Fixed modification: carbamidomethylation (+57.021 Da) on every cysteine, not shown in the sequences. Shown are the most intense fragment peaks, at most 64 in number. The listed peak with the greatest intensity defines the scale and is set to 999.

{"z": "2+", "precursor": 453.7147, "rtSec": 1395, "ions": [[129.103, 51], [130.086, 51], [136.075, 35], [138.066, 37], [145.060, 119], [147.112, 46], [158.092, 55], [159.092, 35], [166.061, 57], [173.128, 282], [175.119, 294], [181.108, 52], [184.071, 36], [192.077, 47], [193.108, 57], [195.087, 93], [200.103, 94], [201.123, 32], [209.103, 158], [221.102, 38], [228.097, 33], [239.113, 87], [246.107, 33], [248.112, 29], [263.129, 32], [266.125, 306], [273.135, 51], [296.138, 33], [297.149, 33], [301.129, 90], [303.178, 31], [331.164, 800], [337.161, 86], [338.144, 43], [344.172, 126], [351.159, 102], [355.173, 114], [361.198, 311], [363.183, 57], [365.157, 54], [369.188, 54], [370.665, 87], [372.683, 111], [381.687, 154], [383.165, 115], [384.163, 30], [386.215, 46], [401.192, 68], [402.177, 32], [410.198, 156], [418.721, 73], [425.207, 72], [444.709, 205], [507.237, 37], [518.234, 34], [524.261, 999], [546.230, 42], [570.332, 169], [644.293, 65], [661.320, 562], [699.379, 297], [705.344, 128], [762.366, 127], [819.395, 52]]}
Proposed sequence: SGTHYWR (confidence 0.99)
Formula: C41H55N13O11
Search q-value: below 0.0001
Protein: Hemopexin (HPX, P02790)
Protein's organism: Homo sapiens
Neutral mass: 905.415 Da
Specificity: one end was not made by the enzyme
Order taken from the database: none
Peak annotations: [(136.075, "imm(Y)"), (145.060, "b2+"), (158.092, "y1-NH3+"), (159.092, "imm(W)"), (175.119, "y1+"), (221.102, "internal TH-H2O"), (228.097, "b3-H2O+"), (239.113, "internal TH"), (246.107, "b3+"), (273.135, "internal HY-CO"), (296.138, "internal GTH"), (301.129, "internal HY"), (331.164, "y4++"), (344.172, "y2-NH3+"), (355.173, "a4+"), (361.198, "y2+"), (365.157, "b4-H2O+"), (372.683, "y5-H2O++"), (381.687, "y5++"), (383.165, "b4+"), (384.163, "internal THY-H2O"), (401.192, "y6-H2O++"), (402.177, "internal THY"), (410.198, "y6++"), (444.709, "p-H2O++"), (507.237, "y3-NH3+"), (518.234, "a5+"), (524.261, "y3+"), (546.230, "b5+"), (644.293, "y4-NH3+"), (661.320, "y4+"), (762.366, "y5+"), (819.395, "y6+")]

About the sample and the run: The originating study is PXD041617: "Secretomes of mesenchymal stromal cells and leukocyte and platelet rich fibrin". Species: Homo sapiens. Conditioned media (48 h supplement-free culture or L-PRF), 3 kDa ultrafiltration, BCA assay, 10 µg protein trypsin digested; 0.5 µg peptides on Ultimate 3000 nano-LC with Orbitrap Exploris 480, label-free quantitation. Recorded for this sample: material: L-PRF conditioned medium; extract: conditioned medium, 3 kDa ultrafiltration. The proteins underwent trypsin digestion. Fragmentation: HCD.